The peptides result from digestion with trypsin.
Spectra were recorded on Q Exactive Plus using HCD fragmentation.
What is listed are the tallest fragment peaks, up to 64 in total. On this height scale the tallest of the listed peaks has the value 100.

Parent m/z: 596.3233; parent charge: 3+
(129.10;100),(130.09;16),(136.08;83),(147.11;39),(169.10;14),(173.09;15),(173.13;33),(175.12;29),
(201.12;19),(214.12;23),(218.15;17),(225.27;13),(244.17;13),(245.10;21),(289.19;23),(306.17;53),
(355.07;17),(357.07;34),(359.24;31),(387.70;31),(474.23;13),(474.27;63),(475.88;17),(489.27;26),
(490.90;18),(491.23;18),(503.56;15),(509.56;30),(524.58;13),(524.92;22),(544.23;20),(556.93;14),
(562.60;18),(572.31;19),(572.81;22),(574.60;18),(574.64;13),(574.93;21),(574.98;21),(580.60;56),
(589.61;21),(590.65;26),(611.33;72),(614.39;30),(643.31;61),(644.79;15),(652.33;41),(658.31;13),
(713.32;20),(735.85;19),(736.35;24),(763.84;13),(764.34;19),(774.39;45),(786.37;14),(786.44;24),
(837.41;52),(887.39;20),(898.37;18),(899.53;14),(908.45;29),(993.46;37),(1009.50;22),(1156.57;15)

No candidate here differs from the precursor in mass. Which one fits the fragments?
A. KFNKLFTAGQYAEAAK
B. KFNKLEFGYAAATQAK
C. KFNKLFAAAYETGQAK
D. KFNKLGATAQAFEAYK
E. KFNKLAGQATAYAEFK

The answer is A. Matching b and y ions: 9 for A, 3 for B, 4 for C, 2 for D and 2 for E.

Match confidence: almost certain
Fragment annotation:
y1 147.11
y2 218.15
y3 289.19
y5 489.27
y6 652.33
y8 837.41
y9 908.45
y10 1009.50
y11 1156.57
y1-18 129.10
y1-17 130.09
y2-17 201.12
prec-17^3+ 590.65
Y immonium 136.08